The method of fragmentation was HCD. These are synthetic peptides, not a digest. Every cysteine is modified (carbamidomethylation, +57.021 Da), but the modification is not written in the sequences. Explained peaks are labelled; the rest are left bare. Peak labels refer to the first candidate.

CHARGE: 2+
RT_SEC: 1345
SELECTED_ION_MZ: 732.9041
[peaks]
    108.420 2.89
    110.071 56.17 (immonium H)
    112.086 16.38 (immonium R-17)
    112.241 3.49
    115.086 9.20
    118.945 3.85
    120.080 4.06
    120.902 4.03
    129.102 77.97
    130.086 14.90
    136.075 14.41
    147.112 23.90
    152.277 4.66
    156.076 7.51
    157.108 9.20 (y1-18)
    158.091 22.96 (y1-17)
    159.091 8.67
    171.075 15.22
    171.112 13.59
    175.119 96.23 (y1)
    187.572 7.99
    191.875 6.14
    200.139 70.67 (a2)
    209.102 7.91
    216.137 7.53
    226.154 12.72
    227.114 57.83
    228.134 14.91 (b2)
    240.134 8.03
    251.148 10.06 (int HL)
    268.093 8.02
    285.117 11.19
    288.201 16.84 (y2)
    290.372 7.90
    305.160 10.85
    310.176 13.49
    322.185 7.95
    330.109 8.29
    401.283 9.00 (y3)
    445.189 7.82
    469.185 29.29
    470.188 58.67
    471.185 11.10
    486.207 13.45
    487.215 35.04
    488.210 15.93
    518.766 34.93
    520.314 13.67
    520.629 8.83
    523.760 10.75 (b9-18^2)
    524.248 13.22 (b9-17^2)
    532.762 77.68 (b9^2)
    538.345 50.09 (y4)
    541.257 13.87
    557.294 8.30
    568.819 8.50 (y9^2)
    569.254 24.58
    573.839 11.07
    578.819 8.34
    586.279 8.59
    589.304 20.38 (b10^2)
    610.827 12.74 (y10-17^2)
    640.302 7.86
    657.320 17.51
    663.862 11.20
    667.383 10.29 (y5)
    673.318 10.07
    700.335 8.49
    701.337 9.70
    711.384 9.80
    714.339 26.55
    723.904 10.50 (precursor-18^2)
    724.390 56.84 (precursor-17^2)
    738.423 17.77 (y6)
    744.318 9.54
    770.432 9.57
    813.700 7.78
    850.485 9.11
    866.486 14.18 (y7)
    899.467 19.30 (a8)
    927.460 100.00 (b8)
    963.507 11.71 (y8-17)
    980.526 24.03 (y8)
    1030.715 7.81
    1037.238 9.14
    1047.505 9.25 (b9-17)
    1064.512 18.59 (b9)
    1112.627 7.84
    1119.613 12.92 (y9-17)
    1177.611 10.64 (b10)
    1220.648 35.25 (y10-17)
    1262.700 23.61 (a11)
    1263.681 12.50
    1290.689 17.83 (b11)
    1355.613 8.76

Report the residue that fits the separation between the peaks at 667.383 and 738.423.
Taking the difference yields 71.040, in agreement with alanine (A), residue mass 71.037.

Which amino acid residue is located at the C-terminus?
Arginine, symbol R.

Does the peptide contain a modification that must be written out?
No modifications to list.

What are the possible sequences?
  NITRNQAEHLLR, very strong, 99%

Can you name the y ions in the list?
y1, y2, y3, y4, y5, y6, y7, y8 and y9.

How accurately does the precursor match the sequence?
Computed m/z 732.9051, giving -1.4 ppm error.

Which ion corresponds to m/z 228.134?
For m/z 228.134, the assignment is b2: the first 2 residues (NI), charge 1+.

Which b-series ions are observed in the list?
b2, b8, b9, b10 and b11.